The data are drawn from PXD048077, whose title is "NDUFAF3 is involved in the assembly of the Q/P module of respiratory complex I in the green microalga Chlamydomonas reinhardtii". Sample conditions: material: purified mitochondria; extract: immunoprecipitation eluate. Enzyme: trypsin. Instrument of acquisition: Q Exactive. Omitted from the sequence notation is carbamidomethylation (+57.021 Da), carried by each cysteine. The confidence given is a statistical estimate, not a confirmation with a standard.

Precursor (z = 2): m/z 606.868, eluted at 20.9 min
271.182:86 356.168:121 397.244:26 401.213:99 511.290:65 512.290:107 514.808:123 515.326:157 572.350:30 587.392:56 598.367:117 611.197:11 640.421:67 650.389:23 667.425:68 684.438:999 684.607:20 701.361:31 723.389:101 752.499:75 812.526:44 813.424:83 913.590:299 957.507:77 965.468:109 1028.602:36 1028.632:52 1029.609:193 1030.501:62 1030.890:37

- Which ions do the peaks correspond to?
  511.290: b5-H2O
514.808: y9++
587.392: y5
598.367: precursor-NH3++
667.425: y6-NH3
684.438: y6
812.526: y7
913.590: y8
1028.602: y9

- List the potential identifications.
  ALDTKPVVITR
Confidence in the match: high
Alternative assignments: nothing close

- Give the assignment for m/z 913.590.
  mz=913.590; ion=y8; description=the last 8 residues (TKPVVITR), charge 1+

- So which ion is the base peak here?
  The peak at m/z 684.438 is the ion y6, which here means the last 6 residues (PVVITR), charge 1+.

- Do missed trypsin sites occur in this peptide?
  Missed cleavages: none.

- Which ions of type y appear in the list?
  y5, y6, y7, y8 and y9.